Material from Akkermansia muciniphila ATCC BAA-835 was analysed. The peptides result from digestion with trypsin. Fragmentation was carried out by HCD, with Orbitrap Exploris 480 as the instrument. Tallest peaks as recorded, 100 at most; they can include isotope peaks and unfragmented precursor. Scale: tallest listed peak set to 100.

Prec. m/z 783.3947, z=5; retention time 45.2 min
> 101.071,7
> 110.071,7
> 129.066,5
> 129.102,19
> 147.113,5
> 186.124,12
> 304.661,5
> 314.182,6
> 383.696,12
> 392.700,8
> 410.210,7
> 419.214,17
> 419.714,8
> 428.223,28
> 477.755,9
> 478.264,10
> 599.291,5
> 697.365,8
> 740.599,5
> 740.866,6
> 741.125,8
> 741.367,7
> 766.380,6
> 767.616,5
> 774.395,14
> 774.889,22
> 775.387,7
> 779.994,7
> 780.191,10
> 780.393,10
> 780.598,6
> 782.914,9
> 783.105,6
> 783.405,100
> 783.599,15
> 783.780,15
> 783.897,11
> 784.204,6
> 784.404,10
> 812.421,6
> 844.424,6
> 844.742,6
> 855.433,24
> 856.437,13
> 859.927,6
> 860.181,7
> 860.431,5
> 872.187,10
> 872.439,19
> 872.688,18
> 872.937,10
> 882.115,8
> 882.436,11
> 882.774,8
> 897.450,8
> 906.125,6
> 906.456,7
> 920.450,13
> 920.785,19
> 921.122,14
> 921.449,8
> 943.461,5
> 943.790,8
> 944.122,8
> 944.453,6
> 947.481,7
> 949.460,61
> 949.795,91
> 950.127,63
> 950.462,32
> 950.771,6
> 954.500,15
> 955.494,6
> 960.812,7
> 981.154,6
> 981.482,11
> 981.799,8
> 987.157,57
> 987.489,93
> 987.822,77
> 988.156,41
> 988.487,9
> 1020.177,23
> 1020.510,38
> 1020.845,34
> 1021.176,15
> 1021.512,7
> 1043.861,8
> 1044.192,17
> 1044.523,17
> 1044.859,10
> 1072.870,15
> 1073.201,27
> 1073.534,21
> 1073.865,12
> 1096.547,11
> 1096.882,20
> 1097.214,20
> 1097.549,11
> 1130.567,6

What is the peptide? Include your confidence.
GAGKNPTASAVISDIITAMRESRYPEYHTGFNPYAK (99%)

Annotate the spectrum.
987.489 y25+++ M+1
949.795 y24+++ M+1
987.822 y25+++ M+2
950.127 y24+++ M+2
949.460 y24+++
987.157 y25+++
988.156 y25+++ M+3
1020.510 y26+++ M+1
1020.845 y26+++ M+2
950.462 y24+++ M+3
428.223 b5+
1073.201 y28+++ M+1
855.433 b10+
1020.177 y26+++
1073.534 y28+++ M+2
1096.882 y29+++ M+1
1097.214 y29+++ M+2
920.785 y23+++ M+1
129.102 y1-H2O+
1044.192 y27+++ M+1
1044.523 y27+++ M+2
419.214 b10-H2O++
1072.870 y28+++
1021.176 y26+++ M+3
954.500 b11+
921.122 y23+++ M+2
920.450 y23+++
856.437 b10+ M+1
186.124 int(GK)
1073.865 y28+++ M+3
383.696 b9-H2O++
1096.547 y29+++
1097.549 y29+++ M+3
478.264 y4+
780.191 p-NH3^5 M+1
1044.859 y27+++ M+3
780.393 p-NH3^5 M+2
477.755 b11++
897.450 y8+
882.115 y22+++
392.700 b9++
1043.861 y27+++
921.449 y23+++ M+3
697.365 b8+
419.714 b10-H2O++ M+1
410.210 b5-H2O+
101.071 a2+
110.071 imm H
906.456 b26+++ M+1
779.994 p-NH3^5
780.598 p-NH3^5 M+3
906.125 b26+++
844.424 y21+++
766.380 b9-H2O+
314.182 b4+
129.066 b2+
147.113 y1+
304.661 b7-H2O++
599.291 y10++

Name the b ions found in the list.
b2, b4, b5, b8, b9, b10, b11 and b26.

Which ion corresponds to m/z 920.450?
Ion y23+++ is the peak at m/z 920.450: the last 23 residues (DIITAMRESRYPEYHTGFNPYAK), charge 3+.

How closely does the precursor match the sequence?
m/z calculated: 783.3926. Resulting error: +2.7 ppm.

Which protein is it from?
Homoserine dehydrogenase (Amuc_1964, B2UNR1), residues 305 to 340.